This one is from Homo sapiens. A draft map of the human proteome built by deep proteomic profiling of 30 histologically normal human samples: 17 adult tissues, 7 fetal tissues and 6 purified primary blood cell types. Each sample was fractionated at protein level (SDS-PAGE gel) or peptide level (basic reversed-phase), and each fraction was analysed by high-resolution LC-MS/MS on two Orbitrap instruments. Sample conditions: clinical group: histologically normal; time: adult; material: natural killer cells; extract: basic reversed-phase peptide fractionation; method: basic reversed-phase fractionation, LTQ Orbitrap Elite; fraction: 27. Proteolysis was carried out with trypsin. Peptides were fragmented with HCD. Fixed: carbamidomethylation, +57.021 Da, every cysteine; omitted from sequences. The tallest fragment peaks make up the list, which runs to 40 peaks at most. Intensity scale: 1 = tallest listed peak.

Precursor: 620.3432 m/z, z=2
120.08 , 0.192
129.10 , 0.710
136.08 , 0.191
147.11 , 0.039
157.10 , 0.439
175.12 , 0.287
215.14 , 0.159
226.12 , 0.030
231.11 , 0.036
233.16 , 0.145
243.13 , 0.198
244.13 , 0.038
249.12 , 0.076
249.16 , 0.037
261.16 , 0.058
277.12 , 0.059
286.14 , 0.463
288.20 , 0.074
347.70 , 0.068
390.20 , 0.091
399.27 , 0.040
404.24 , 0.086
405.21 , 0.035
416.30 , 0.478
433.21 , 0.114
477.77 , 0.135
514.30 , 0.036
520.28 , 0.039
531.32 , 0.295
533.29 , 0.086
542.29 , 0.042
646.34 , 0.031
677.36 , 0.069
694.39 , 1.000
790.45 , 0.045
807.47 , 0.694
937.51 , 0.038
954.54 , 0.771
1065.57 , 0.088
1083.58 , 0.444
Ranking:
1. (carb)-LEFLYDKLR: 0.99
Molecular formula: C58H90N14O16
Calculated mass: 1238.6659 Da
Mass error: +4.8 ppm
Matched intensity: 92%
Cleavages seen: 8 of 8
Source protein: Protein transport protein Sec31A (SEC31A, O94979)
Protein positions: 1150-1158
Taxon: Homo sapiens
Neutral mass: 1238.672 Da
Peak labels: 694.39: y5, 954.54: y7, 129.10: a1, 807.47: y6, 416.30: y3, 286.14: b2, 1083.58: y8, 157.10: b1, 531.32: y4, 175.12: y1, 120.08: immonium F, 136.08: immonium Y, 233.16: int FL-CO, 477.77: y7^2, 433.21: b3, 390.20: int EFL, 404.24: y6^2, 533.29: b8^2, 249.12: int EF-CO, 288.20: y2, 677.36: y5-NH3, 347.70: y5^2, 277.12: int EF, 261.16: int FL, 790.45: y6-NH3, 542.29: y8^2, 399.27: y3-NH3, 520.28: int LYDK, 244.13: int DK, 937.51: y7-NH3, 514.30: y4-NH3, 405.21: a3